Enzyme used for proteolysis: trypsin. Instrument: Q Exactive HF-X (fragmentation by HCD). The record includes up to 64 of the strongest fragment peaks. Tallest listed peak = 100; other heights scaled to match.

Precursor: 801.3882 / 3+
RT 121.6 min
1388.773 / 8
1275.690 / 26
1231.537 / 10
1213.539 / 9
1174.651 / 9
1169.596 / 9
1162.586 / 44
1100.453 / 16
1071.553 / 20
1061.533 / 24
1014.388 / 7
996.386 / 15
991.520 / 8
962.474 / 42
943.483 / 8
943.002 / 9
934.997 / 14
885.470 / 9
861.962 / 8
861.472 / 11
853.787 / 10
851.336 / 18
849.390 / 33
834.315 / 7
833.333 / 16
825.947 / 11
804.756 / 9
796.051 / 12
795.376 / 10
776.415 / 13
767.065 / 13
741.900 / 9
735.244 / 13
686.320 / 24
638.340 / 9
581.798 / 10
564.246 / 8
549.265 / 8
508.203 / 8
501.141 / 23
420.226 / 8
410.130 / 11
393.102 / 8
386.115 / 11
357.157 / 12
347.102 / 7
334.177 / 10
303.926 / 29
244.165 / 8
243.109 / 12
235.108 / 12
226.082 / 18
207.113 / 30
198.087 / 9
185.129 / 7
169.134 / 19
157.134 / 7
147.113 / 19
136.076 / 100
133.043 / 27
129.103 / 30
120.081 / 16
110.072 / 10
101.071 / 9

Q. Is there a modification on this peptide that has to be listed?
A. Yes. Modification list: carbamidomethylation on C3.

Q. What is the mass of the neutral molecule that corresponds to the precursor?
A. From (m/z − 1.00728) × 3 we get 2401.143 Da.

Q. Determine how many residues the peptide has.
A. The peptide is 19 residues long.

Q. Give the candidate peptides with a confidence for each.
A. QNC[Carbamidomethyl]DYAVYLLTVLYHESWK (high)

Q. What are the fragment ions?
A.
y1	147.113
y3	420.226
y4	549.265
y5	686.320
y6	849.390
y7	962.474
y8	1061.533
y9	1162.586
y9^2	581.798
y10	1275.690
y10^2	638.340
y11	1388.773
y12^2	776.415
y13^2	825.947
y14^2	861.472
y15^2	943.002
b2	243.109
b7	851.336
b8	1014.388
y1-H2O	129.103
y16-H2O^2	991.520
b2-NH3	226.082
b3-NH3	386.115
b4-NH3	501.141
b6-NH3	735.244
b7-H2O	833.333
b7-NH3	834.315
b8-H2O	996.386
a1	101.071
precursor-H2O^3	795.376
internal-YA-CO	207.113
internal-YA	235.108
internal-YAV	334.177
Imm-H	110.072
Imm-C(cam)	133.043
Imm-Y	136.076